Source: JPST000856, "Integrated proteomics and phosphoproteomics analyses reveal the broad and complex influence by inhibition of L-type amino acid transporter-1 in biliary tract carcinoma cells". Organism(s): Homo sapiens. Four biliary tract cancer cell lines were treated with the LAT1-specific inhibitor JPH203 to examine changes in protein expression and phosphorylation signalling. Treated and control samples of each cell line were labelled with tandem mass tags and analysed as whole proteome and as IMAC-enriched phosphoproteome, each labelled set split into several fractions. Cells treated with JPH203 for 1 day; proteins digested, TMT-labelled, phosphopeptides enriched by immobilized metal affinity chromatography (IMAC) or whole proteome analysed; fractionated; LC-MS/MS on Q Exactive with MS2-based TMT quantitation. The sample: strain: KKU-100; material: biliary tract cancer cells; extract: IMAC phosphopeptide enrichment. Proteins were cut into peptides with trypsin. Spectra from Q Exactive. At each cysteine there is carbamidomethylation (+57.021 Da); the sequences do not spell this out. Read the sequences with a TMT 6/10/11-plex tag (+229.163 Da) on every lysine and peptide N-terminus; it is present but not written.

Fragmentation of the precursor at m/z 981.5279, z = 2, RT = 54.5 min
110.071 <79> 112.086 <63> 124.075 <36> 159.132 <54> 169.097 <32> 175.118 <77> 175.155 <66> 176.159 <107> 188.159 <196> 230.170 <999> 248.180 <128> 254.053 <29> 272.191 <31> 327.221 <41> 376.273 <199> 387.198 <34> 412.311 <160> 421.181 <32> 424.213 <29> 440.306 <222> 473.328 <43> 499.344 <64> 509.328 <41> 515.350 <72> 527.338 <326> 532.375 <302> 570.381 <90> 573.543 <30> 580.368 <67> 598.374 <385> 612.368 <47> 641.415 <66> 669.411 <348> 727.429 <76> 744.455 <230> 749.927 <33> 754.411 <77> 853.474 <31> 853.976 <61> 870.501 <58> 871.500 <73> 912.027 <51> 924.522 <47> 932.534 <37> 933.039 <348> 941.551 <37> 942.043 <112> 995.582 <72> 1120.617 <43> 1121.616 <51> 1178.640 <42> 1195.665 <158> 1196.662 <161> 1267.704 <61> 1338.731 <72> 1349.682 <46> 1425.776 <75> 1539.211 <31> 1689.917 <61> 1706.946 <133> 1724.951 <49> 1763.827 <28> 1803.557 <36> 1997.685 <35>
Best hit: PLSAAPVEGS(+79.97)PDRK, very high, 99%
Calculated monoisotopic mass: 1961.0389 Da
Backbone bonds with an ion: 8 of 13
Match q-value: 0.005
From protein: Rab11 family-interacting protein 5 (RAB11FIP5, Q9BXF6)
Location: 529-542
Precursor neutral mass: 1961.041 Da
Order not fixed by the main ion series: P6-S10, P11-D12
Identified fragments:
110.071 <79> [?] 112.086 <63> [R-NH3 immonium] 124.075 <36> [?] 159.132 <54> [?] 169.097 <32> [AP internal] 175.118 <77> [?] 175.155 <66> [?] 176.159 <107> [?] 188.159 <196> [?] 230.170 <999> [cleaved tag] 248.180 <128> [?] 254.053 <29> [?] 272.191 <31> [?] 327.221 <41> [b1] 376.273 <199> [y1] 387.198 <34> [?] 412.311 <160> [a2] 421.181 <32> [?] 424.213 <29> [?] 440.306 <222> [b2] 473.328 <43> [?] 499.344 <64> [a3] 509.328 <41> [b3-H2O] 515.350 <72> [y2-NH3] 527.338 <326> [b3] 532.375 <302> [y2] 570.381 <90> [a4] 573.543 <30> [?] 580.368 <67> [b4-H2O] 598.374 <385> [b4] 612.368 <47> [?] 641.415 <66> [a5] 669.411 <348> [b5] 727.429 <76> [y4-NH3] 744.455 <230> [y4] 749.927 <33> [?] 754.411 <77> [?] 853.474 <31> [?] 853.976 <61> [?] 870.501 <58> [y6-H3PO4] 871.500 <73> [?] 912.027 <51> [?] 924.522 <47> [?] 932.534 <37> [precursor-H3PO4²⁺] 933.039 <348> [?] 941.551 <37> [?] 942.043 <112> [?] 995.582 <72> [?] 1120.617 <43> [b10-H3PO4] 1121.616 <51> [b10-H3PO4+i] 1178.640 <42> [?] 1195.665 <158> [y9-H3PO4] 1196.662 <161> [y9-H3PO4+i] 1267.704 <61> [?] 1338.731 <72> [?] 1349.682 <46> [?] 1425.776 <75> [?] 1539.211 <31> [?] 1689.917 <61> [?] 1706.946 <133> [?] 1724.951 <49> [?] 1763.827 <28> [?] 1803.557 <36> [?] 1997.685 <35> [?]